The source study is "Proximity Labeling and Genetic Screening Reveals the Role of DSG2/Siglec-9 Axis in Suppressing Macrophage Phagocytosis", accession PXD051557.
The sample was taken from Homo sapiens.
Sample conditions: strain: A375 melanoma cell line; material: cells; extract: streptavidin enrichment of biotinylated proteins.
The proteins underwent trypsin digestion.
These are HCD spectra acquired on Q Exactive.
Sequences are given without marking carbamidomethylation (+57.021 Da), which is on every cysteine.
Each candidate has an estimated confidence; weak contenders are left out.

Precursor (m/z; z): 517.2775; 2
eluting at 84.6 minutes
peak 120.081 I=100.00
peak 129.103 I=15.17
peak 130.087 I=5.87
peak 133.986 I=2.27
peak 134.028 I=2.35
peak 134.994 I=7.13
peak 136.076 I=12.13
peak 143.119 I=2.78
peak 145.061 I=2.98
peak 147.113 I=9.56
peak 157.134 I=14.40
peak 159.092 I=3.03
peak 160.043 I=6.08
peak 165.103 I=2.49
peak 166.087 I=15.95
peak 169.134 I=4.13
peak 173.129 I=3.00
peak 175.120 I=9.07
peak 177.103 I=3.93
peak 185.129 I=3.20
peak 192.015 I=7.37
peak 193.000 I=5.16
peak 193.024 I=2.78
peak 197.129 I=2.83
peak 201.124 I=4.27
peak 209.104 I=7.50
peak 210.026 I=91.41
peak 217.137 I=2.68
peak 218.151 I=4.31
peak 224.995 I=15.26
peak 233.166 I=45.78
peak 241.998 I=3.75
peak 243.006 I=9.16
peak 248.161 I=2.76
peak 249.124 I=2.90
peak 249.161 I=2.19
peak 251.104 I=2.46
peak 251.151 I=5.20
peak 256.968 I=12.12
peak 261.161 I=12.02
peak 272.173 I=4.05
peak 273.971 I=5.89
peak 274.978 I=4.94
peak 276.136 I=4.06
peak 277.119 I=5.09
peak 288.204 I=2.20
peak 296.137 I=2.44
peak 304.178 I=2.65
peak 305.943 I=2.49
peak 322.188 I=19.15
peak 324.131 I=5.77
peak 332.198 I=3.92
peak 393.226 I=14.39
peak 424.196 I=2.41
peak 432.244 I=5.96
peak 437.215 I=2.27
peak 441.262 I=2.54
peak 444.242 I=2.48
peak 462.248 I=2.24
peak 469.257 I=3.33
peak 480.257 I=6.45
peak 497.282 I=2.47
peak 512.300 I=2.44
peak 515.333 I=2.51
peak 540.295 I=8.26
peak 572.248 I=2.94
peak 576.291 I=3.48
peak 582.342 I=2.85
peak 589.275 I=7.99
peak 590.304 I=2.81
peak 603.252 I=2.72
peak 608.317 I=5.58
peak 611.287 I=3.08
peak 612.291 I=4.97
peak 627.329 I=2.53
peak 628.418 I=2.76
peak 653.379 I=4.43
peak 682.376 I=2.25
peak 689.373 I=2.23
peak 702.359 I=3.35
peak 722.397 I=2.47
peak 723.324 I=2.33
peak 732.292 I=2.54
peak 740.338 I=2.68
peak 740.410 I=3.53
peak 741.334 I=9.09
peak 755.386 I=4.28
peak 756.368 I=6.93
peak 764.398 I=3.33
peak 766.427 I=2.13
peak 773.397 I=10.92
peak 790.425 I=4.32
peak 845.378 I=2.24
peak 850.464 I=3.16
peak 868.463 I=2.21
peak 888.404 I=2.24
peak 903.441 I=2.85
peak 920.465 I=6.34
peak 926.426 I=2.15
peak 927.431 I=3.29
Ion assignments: 120.081 imm(F), 233.166 a2, 322.188 ALH internal, 166.087 y1, 393.226 ALHA internal, 261.161 b2, 773.397 y7, 589.275 y5, 756.368 y7-NH3, 920.465 y8, 277.119 y2-NH3, 653.379 b6, 755.386 y7-H2O, 276.136 y2-H2O, 332.198 b3, 740.410 b7, 702.359 y6, 469.257 FALH internal, 850.464 b8-H2O, 572.248 y5-NH3, 582.342 b5, 903.441 y8-NH3, 722.397 b7-H2O, 296.137 HAS internal, 424.196 HASQ internal, 868.463 b8
Proposed peptide: LFALHASQF
P(correct): 0.99
Modified residues: none | Elemental formula: C50H72N12O12 | Calculated monoisotopic mass: 1032.5393 Da | Precursor error: +1.1 ppm | Explained intensity: 41% | Bonds covered: 8 of 8 | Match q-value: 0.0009 | Source protein: DNA-dependent protein kinase catalytic subunit (PRKDC, P78527) | Organism: Homo sapiens | Peptide ends: one end was not made by the enzyme